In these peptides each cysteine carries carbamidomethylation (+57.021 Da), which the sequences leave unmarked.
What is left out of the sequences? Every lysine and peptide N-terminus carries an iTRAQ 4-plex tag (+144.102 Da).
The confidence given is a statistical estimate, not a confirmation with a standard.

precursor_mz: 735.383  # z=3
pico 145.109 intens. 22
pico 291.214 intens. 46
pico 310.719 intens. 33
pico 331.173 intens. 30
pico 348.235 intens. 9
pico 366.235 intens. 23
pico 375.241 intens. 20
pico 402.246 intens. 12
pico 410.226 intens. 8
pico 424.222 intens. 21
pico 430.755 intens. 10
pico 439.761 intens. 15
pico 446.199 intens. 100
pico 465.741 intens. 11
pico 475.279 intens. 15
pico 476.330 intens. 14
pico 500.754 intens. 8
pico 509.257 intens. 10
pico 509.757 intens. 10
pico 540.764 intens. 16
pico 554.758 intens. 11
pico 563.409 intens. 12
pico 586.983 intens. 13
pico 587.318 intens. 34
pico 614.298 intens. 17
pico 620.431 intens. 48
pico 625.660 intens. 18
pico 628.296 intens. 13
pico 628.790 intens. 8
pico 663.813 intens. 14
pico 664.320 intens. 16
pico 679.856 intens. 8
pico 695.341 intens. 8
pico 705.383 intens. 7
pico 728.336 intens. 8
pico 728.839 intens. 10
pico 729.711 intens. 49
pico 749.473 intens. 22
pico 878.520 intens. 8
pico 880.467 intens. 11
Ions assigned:
291.214,y1
563.409,y2
620.431,y3
310.719,y3++
749.473,y4
375.241,y4++
878.520,y5
439.761,y5++
475.279,y6++
586.983,y11+++
331.173,b2
446.199,b3
424.222,b5++
554.758,b7++
628.296,b8++
663.813,b9++
728.336,b10++
366.235,y4-H2O++
430.755,y5-H2O++
465.741,b6-H2O++
729.711,precursor-NH3+++
402.246,int. KE
145.109,tag ion
664.320,b9++ isotope
728.839,b10++ isotope
Top candidate: ADDKETCFAEEGKK
P(correct): 99%
Molecular formula: C83[13C]12H154N22[15N]4O31S; Intensity explained: 76%; Bonds covered: 10 of 13; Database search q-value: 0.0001; Taxon: Homo sapiens; Observed mass: 2203.127 Da; Order not fixed by the main ion series: A1-D2, K4-E5, T6-C7

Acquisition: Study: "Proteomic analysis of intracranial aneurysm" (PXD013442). Material from Homo sapiens was analysed. Experimental condition: material: brain vessel tissue; groups in itraq mix: control and three intracranial aneurysm subgroups (pooled). Peptides were produced with trypsin as the protease. Instrument: LTQ Orbitrap, HCD.